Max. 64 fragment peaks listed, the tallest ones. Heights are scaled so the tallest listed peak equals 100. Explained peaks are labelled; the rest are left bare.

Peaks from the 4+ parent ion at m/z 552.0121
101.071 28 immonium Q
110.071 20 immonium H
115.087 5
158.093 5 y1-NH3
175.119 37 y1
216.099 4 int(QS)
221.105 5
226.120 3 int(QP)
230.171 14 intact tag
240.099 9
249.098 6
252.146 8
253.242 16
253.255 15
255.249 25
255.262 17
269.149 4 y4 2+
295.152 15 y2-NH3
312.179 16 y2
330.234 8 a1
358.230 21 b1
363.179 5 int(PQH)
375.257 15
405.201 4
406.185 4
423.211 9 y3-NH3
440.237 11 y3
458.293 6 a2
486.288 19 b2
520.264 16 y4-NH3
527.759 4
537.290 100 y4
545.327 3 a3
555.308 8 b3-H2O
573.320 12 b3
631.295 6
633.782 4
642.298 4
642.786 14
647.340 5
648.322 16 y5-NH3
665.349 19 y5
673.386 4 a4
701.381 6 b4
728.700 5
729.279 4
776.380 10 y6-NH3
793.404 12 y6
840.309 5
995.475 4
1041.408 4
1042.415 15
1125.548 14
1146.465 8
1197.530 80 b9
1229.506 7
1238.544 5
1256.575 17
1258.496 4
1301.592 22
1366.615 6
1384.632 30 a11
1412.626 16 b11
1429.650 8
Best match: [TMT6plex]-QQSQQGSSDSQQQPQHR with a sodium ion in place of a proton (+21.982 Da); the site is not settled (confidence 90%)
Source protein: Vitellogenin (MGAL_10B083961, A0A8B6F3S5)
Measured neutral mass: 2204.019 Da

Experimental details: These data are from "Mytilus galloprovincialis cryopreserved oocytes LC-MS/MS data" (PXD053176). Taxonomy: Mytilus galloprovincialis. Experimental condition: material: oocytes; multiplexed conditions: seawater control, DMSO 1.5 M, ethylene glycol 1.5 M, each cryoprotectant with flash freezing or monitored slow freezing; fraction: 1. The protease used was trypsin. Tandem mass spectra were obtained on LTQ Orbitrap Elite.